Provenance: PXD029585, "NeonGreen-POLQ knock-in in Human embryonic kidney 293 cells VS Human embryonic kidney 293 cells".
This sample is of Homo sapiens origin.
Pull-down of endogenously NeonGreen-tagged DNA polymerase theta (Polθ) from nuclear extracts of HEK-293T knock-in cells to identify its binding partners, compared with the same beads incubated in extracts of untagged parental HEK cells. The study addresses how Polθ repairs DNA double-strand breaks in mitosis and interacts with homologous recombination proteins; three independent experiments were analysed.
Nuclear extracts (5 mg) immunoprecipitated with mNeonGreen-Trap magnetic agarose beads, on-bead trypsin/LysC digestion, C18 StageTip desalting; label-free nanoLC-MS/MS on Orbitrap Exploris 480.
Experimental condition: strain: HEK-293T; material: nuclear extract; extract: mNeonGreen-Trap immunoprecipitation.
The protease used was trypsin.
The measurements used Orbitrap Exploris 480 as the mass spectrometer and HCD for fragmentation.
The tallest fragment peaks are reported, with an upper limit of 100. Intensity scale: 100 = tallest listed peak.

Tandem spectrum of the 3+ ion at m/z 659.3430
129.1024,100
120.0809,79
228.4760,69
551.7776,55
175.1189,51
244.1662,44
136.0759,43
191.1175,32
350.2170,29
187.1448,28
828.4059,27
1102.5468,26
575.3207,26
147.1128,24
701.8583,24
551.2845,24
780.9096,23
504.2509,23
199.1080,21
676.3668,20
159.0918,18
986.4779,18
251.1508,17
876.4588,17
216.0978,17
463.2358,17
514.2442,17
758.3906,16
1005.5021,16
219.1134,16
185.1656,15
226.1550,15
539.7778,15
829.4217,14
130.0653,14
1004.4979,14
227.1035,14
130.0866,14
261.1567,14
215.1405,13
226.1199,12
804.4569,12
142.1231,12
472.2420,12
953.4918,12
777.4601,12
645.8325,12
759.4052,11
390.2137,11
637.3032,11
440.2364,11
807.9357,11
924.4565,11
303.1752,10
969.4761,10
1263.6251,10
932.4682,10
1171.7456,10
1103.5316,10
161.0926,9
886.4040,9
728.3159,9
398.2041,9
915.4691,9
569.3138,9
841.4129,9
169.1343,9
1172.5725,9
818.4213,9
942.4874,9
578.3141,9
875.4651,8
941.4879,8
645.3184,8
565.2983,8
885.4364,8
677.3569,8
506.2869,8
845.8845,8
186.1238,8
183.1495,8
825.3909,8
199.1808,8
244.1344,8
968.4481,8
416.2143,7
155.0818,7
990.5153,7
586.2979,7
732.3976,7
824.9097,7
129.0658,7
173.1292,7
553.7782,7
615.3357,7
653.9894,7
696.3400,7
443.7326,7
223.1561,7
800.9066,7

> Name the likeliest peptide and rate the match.
KGETPTVDGTWKTPSFPK
Reliability: 99%

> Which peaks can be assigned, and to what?
120.0809 is F immonium; 129.1024 is y1-H2O; 130.0866 is y1-NH3; 147.1128 is y1; 159.0918 is W immonium; 186.1238 is b2; 226.1550 is y2-H2O; 244.1662 is y2; 398.2041 is b4-H2O; 416.2143 is b4; 575.3207 is y5; 676.3668 is y6; 780.9096 is y14++; 804.4569 is y7; 828.4059 is b8; 885.4364 is b9; 915.4691 is b17++; 924.4565 is y17++; 986.4779 is b10; 1172.5725 is b11; 1263.6251 is y11

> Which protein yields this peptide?
Interferon-stimulated 20 kDa exonuclease-like 2 (ISG20L2, Q9H9L3), residues 61 to 78.

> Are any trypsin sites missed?
2 missed: after K1 and K12.